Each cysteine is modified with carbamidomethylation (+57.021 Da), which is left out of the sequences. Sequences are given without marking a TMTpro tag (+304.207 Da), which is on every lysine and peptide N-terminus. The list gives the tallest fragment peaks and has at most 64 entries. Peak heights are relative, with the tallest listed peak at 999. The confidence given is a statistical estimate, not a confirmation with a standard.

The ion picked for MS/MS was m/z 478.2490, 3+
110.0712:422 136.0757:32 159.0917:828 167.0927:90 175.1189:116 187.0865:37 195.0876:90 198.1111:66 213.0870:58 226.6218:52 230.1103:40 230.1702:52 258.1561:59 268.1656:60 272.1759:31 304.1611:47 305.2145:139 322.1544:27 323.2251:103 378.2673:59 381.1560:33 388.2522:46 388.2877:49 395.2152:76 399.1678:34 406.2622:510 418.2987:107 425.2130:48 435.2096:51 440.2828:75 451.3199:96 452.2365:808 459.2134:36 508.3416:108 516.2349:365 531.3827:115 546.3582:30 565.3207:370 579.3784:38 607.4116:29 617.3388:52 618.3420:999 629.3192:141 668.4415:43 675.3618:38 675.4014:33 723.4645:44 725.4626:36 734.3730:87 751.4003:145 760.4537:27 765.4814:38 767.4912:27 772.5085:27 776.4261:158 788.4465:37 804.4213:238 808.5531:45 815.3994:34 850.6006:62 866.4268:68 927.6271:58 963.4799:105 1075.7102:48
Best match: TPDWLGHM(ox)R
Reliability: 0.99
Formula: C57[13C]7H98N16[15N]2O17S
Theoretical neutral mass: 1431.7254 Da
Share of listed intensity explained: 76%
Cleavages seen: 7 of 8
Marked peaks:
- 110.0712: imm. H
- 159.0917: imm. W
- 167.0927: internal GH-CO
- 175.1189: y1
- 195.0876: internal GH
- 198.1111: y3-CH4SO 2+
- 213.0870: internal PD
- 230.1103: y3 2+
- 258.1561: y2-CH4SO
- 305.2145: whole tag
- 322.1544: y2
- 378.2673: a1
- 395.2152: y3-CH4SO
- 399.1678: internal PDW
- 406.2622: b1
- 452.2365: y4-CH4SO
- 459.2134: y3
- 516.2349: y4
- 565.3207: y5-CH4SO
- 618.3420: b3
- 629.3192: y5
- 751.4003: y6-CH4SO
- 776.4261: a4
- 804.4213: b4
- 815.3994: y6
- 866.4268: y7-CH4SO
- 963.4799: y8-CH4SO

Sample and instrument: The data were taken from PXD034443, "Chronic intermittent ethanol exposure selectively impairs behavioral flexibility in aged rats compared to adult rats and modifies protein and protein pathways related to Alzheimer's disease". Material from Rattus norvegicus was analysed. Recorded for this sample: material: hippocampus; time: young adult (8 weeks old at start); tmt mix: ethanol gavage and water gavage rats; fraction: 4. The protein sample was treated with trypsin for digestion. These spectra were measured on Q Exactive HF.